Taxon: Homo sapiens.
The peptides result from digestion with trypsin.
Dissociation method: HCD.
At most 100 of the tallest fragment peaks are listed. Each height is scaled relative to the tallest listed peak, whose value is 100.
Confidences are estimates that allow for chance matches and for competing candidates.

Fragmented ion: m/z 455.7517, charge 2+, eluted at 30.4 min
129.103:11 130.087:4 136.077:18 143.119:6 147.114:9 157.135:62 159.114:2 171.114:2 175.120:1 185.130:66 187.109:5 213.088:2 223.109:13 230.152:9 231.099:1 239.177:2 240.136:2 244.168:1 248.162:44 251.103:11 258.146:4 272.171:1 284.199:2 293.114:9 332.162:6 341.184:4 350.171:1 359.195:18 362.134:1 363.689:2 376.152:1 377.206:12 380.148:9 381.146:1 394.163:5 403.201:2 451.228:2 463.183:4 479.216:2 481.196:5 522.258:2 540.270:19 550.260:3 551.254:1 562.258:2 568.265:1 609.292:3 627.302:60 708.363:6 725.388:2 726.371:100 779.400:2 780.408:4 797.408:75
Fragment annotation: {"726.37": "y6", "797.41": "y7", "185.13": "b2", "157.14": "a2", "627.30": "y5", "248.16": "y2", "540.27": "y4", "136.08": "immonium Y", "359.20": "y3-H2O", "223.11": "int(SY-CO)", "377.21": "y3", "129.10": "y1-H2O", "251.10": "int(SY)", "293.11": "int(YQ[+0.9840])", "230.15": "y2-H2O", "380.15": "int(SYQ[+0.9840])", "147.11": "y1", "332.16": "int(VSY-H2O)", "143.12": "int(AV-CO)", "708.36": "y6-H2O", "187.11": "int(VS)", "394.16": "int(YQ[+0.9840]T)", "481.20": "int(SYQ[+0.9840]T)", "130.09": "y1-NH3", "258.15": "int(AVS)", "609.29": "y5-H2O", "522.26": "y4-H2O", "779.40": "y7-H2O", "284.20": "b3", "479.22": "int(VSYQ[+0.9840])", "159.11": "int(VS-CO)", "171.11": "int(AV)", "240.14": "int(AVS-H2O)", "363.69": "y6++", "213.09": "int(Q[+0.9840]T-H2O)", "231.10": "int(Q[+0.9840]T)", "350.17": "int(VSY)", "376.15": "int(YQ[+0.9840]T-H2O)", "362.13": "int(SYQ[+0.9840]-H2O)"}
Sequence: IAVSYQ[+0.9840]TK
Match probability: 99%
Modified residues: deamidation on Q6 | Formula: C41H67N9O14 | Explained intensity: 95% | Cleavages seen: 7 of 7 | Taxon: Homo sapiens | Order taken from the database: none